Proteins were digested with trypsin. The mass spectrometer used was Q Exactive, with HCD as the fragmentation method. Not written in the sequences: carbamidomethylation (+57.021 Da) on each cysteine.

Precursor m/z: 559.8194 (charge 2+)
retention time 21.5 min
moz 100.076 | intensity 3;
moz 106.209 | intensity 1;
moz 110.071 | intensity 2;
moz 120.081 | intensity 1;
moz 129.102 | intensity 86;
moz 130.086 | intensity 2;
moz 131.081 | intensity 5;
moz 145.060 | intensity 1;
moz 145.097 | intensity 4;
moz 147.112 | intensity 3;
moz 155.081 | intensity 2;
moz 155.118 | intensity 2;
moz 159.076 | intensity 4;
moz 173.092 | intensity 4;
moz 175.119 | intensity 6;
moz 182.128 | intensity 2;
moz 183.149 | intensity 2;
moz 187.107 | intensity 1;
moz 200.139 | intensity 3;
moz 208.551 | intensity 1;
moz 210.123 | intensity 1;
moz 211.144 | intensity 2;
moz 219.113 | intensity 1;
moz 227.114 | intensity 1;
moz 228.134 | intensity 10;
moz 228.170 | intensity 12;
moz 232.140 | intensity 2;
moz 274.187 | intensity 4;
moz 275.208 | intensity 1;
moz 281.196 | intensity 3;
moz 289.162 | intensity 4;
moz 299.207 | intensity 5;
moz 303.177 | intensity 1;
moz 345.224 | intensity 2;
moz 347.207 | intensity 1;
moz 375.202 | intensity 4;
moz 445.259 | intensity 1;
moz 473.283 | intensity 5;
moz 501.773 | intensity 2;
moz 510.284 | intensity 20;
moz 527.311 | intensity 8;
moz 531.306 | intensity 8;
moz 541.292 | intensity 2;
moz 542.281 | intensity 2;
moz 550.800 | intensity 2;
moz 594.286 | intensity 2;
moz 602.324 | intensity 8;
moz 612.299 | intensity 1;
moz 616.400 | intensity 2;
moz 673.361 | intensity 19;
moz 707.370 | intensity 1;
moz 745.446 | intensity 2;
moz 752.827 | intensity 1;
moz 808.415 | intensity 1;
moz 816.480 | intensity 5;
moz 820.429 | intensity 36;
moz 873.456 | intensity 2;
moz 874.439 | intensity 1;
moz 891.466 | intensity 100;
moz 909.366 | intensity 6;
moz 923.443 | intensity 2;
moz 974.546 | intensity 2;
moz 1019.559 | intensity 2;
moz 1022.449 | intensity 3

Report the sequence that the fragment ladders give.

From precursor m/z 559.8194 and charge 2+, the neutral mass comes to 1117.624 Da.

y ions: C-terminus first, starting mass water plus a proton (19.018):
y1 175.119: +156.101 = R
y2 232.140: +57.021 = G
y3 345.224: +113.084 = L/I
y4 473.283: +128.059 = Q
y5 602.324: +129.041 = E
y6 673.361: +71.037 = A
y7 820.429: +147.068 = F
y8 891.466: +71.037 = A
y9 1019.559: +128.093 = K
Going from the last y ion to the whole peptide (MH+): 99.07 = V

The b ions, taken from the N-terminus, build up from a proton (1.007):
b2 228.170: +227.163 = a mass that would fit K + V
b3 299.207: +71.037 = A

Peptide matched to the spectrum: VKAFAEQLGR, computed mass 1117.624 Da. The masses do not tell L from I, so that choice is not read from the ladders.

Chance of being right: 99%
Interpreted peaks:
ion	m/z
y1 +R	175.119
y2 +G	232.140
y3 +L	345.224
y4 +Q	473.283
y5 +E	602.324
y6 +A	673.361
y7 +F	820.429
y8 +A	891.466
y9 +K	1019.559
y9^2	510.284
b2 +VK	228.170
b3 +A	299.207
y8-H2O	873.456
y8-NH3	874.439
y9-NH3^2	501.773
b2-NH3	211.144
b3-H2O	281.196
internal KA	200.139
internal AF	219.113
internal KAF	347.207
F immonium	120.081